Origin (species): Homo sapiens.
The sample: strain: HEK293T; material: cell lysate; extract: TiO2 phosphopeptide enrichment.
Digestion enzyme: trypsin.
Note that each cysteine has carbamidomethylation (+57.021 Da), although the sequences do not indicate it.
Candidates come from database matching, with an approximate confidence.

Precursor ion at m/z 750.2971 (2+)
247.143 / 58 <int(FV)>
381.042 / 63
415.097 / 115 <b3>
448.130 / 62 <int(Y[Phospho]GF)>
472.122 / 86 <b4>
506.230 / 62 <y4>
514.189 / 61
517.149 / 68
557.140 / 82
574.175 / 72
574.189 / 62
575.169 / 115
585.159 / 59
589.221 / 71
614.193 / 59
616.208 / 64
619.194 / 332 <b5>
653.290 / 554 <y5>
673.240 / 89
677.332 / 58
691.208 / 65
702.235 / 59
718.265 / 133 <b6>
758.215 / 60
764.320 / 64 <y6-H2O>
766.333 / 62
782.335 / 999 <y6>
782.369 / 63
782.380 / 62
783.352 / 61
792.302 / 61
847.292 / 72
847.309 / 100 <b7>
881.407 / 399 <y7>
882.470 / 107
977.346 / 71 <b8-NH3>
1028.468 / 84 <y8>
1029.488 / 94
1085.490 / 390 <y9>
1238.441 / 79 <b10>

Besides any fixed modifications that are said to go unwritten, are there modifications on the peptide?
Yes, modified as follows: phosphorylation on Y3.

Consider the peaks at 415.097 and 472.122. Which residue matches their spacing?
The separation is 57.025, consistent with glycine (G) at residue mass 57.021.

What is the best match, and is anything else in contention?
  NGY[Phospho]GFVEFEDSR [very high, 99%]

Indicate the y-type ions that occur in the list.
y4, y5, y6, y7, y8 and y9.

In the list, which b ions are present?
b3, b4, b5, b6, b7 and b10.

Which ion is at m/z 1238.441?
m/z 1238.441 is identified as b10, representing the first 10 residues (NGYGFVEFED), charge 1+.